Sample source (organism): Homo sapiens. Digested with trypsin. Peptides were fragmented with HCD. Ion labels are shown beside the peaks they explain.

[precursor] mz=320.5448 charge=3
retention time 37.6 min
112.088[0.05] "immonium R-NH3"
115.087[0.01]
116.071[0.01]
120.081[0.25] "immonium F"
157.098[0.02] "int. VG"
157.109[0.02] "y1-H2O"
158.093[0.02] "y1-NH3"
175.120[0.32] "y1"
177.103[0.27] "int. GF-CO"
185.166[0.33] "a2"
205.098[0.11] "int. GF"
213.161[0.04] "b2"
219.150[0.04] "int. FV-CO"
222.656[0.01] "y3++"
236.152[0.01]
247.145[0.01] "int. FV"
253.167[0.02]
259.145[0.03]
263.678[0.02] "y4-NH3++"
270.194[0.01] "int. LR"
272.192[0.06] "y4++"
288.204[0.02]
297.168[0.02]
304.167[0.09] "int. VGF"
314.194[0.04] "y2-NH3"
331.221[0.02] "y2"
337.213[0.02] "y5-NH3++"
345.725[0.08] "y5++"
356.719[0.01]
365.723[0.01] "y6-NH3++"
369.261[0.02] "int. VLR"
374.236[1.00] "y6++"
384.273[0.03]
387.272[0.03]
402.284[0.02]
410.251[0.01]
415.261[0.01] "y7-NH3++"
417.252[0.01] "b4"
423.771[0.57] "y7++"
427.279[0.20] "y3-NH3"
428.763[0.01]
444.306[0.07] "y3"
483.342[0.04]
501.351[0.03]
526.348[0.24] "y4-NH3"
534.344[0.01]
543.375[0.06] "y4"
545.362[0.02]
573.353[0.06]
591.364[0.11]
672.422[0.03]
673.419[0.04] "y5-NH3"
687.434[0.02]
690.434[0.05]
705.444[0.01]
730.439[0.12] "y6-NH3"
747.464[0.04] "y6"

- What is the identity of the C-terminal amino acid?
  Arginine [R].

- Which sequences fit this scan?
  LVGFVLRR
Reliability: 0.99

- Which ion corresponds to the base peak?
  The ion observed at m/z 374.236 is y6++. It represents the last 6 residues (GFVLRR), charge 2+.